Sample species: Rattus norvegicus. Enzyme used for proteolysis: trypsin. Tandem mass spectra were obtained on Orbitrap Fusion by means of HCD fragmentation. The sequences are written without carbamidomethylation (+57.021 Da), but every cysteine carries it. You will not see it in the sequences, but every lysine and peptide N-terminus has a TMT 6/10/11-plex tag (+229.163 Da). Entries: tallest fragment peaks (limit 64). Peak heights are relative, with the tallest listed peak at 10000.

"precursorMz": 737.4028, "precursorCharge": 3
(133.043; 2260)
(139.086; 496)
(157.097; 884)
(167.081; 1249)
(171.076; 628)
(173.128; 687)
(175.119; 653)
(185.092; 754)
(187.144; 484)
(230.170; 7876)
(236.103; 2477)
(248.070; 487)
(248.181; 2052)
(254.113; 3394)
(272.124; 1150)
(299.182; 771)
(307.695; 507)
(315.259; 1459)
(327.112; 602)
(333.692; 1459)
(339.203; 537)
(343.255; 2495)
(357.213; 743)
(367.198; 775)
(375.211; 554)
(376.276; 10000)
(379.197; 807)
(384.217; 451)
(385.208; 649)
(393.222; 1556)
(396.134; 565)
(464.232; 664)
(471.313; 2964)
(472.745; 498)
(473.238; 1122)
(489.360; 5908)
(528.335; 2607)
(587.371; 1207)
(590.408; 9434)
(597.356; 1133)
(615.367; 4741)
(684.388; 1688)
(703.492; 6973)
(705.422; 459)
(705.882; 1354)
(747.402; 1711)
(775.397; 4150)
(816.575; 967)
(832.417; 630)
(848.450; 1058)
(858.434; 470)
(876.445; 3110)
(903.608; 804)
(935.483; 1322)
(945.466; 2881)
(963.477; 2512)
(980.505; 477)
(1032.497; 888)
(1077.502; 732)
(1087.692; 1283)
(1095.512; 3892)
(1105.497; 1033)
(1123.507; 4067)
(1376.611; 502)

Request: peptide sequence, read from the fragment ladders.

For precursor m/z 737.4028 and charge 3+: neutral mass 2209.187 Da.

Reading from the C-terminal end, the y series starts at water plus a proton (19.018):
y1 376.276: +357.258 = K(+229.16)
y2 489.360: +113.084 = L/I
y3 590.408: +101.048 = T
y4 703.492: +113.084 = L/I
y5 816.575: +113.083 = L/I
y6 903.608: +87.033 = S
y8 1087.692: +184.084 = a gap, perhaps P + S
Intact peptide (MH+) less the final y ion: 1122.50 = a gap that this step does not resolve

b ladder as read from the N-terminus, with a proton (1.007) as the base:
b1 343.255: +342.248 = L/I with the terminal +229.16
b2 471.313: +128.058 = Q
b3 528.335: +57.022 = G
b4 615.367: +87.032 = S
b5 775.397: +160.030 = C(+57.02)
b6 876.445: +101.048 = T
b7 963.477: +87.032 = S
b8 1123.507: +160.030 = C(+57.02)

Combined: LQGSCTSC[184.084]SLLTLK. These steps give only the mass of each gap. Any L could be I.

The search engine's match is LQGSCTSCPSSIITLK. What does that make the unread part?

- PS: calculated 184.085, observed 184.084
Calculated mass 2209.185 Da; observed 2209.187 Da.

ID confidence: 99%
Explained peaks:
mz,ion
376.276,y1
489.360,y2
590.408,y3
703.492,y4
816.575,y5
903.608,y6
1087.692,y8
343.255,b1
471.313,b2
528.335,b3
615.367,b4
775.397,b5
876.445,b6
963.477,b7
1123.507,b8
597.356,b4-H2O
858.434,b6-H2O
945.466,b7-H2O
1105.497,b8-H2O
1376.611,b11-H2O
315.259,a1
587.371,a4
747.402,a5
848.450,a6
935.483,a7
1095.512,a8
157.097,internal PS-CO
167.081,internal PS-H2O
185.092,internal PS
248.070,internal SC
254.113,internal PSS-H2O
272.124,internal PSS
385.208,internal PSSI
133.043,immonium C(cam)
230.170,whole tag